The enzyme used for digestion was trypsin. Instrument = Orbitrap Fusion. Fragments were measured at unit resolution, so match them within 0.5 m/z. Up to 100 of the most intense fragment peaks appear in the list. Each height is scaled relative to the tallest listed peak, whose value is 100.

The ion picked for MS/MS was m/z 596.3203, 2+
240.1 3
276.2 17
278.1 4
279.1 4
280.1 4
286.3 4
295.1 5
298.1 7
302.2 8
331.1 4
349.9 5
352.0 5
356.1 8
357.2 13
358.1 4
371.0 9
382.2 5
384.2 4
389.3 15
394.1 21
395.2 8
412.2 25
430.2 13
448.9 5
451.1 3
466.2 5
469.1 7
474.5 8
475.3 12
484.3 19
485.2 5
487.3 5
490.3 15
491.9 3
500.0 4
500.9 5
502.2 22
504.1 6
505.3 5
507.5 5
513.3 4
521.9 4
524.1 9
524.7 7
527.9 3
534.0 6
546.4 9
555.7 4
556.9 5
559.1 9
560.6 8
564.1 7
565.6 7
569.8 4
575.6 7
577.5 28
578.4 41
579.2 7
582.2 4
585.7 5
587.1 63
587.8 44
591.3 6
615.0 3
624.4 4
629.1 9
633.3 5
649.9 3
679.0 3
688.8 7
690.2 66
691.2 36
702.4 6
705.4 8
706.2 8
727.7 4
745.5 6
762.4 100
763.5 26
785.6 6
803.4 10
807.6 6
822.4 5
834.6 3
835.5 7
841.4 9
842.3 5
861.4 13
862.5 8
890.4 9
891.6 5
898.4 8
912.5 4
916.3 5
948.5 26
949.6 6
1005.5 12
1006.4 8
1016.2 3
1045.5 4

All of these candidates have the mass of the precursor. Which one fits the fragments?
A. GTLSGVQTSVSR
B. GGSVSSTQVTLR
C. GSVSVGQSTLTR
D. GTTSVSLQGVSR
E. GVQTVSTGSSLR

C: GSVSVGQSTLTR.

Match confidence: 0.99
Fragment matches: y7 at 762.4; precursor-H2O++ at 587.1; y7 iso1 at 763.5; y9 at 948.5; b5-H2O at 412.2; y2 at 276.2; y4 at 490.3; y3 at 389.3; y8 at 861.4; b5 at 430.2; y9++ at 475.3; b9 at 803.4; y6 at 705.4; y8 iso1 at 862.5; b8 at 702.4; y9 iso1 at 949.6; b6 at 487.3; b4 at 331.1